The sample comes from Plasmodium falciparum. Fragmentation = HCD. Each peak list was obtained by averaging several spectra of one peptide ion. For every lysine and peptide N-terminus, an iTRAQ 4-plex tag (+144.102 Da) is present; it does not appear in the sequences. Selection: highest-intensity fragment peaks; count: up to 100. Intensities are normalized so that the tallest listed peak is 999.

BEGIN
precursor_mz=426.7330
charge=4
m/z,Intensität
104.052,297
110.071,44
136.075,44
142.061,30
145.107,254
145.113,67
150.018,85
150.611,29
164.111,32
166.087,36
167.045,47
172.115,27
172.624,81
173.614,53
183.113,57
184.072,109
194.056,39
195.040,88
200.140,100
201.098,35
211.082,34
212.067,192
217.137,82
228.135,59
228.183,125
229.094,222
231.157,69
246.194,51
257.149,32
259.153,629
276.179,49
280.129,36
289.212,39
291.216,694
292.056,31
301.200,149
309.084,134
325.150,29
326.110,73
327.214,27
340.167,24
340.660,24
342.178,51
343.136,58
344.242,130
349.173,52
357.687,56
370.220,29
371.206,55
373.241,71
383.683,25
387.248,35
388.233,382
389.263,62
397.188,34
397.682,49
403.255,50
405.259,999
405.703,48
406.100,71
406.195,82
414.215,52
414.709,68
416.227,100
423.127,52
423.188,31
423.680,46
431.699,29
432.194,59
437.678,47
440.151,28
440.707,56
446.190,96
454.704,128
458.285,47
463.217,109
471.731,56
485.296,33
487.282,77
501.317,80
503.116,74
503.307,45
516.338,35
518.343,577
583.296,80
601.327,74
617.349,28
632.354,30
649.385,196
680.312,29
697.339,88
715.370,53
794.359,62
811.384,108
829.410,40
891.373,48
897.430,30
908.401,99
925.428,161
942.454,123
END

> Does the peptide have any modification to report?
No reportable modification.

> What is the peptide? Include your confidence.
NINNNNNIMLNK
Probability: 0.99
Runners-up: none

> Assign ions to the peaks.
291.216 → y1
405.259 → y2
518.343 → y3
649.385 → y4
259.153 → b1
942.454 → b7
387.248 → y2-H2O
388.233 → y2-NH3
501.317 → y3-NH3
632.354 → y4-NH3
583.296 → b4-NH3
697.339 → b5-NH3
811.384 → b6-NH3
925.428 → b7-NH3
231.157 → a1
344.242 → a2
458.285 → a3
200.140 → int. IN-CO
201.098 → int. NN-CO
228.135 → int. IN
229.094 → int. NN
342.178 → int. INN
343.136 → int. NNN
104.052 → Imm-M
145.107 → tag ion

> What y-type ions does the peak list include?
y1, y2, y3 and y4.

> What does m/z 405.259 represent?
The signal at m/z 405.259 is annotated y2: the last 2 residues (NK), charge 1+.

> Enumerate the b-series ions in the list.
b1 and b7.